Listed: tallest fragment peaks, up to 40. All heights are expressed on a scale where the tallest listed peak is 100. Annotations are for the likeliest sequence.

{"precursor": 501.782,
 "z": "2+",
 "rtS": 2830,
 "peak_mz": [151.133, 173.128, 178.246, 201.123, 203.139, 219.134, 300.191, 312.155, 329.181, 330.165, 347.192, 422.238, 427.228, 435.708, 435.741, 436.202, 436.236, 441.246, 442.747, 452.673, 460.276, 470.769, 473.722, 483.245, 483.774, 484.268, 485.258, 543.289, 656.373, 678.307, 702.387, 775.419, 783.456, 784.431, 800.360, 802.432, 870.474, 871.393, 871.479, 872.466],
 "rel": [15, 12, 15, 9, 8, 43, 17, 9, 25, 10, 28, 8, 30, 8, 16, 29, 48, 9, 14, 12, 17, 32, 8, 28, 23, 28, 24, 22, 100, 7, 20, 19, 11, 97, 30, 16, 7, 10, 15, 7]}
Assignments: y2-H2O at 201.123 | y2 at 219.134 | y3-H2O at 329.181 | y3-NH3 at 330.165 | y3 at 347.192 | b8-H2O++ at 427.228 | b8++ at 436.236 | y4 at 460.276 | b5 at 543.289 | b6 at 656.373 | y7 at 775.419 | b7 at 784.431
Putative peptide: ARDSLIQSL [confident]
Elemental formula: C42H75N13O15 | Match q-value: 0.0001 | Source protein: DNA repair protein RAD50 (RAD50, Q92878) | Order not shown by the fragments: A1-R2, D3-L5

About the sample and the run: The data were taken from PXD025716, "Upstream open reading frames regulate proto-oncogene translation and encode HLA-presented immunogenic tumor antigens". The analysed material came from Homo sapiens. Sample details: material: CD34-enriched hematopoietic progenitor cells from mobilized blood; clinical group: benign (no hematological malignancy); extract: HLA class I peptides (W6/32 immunoaffinity); method: nano-LC-MS/MS, Orbitrap Fusion Lumos, CID, positive. No protease digestion was performed before the peptides were measured. Ions fragmented via CID.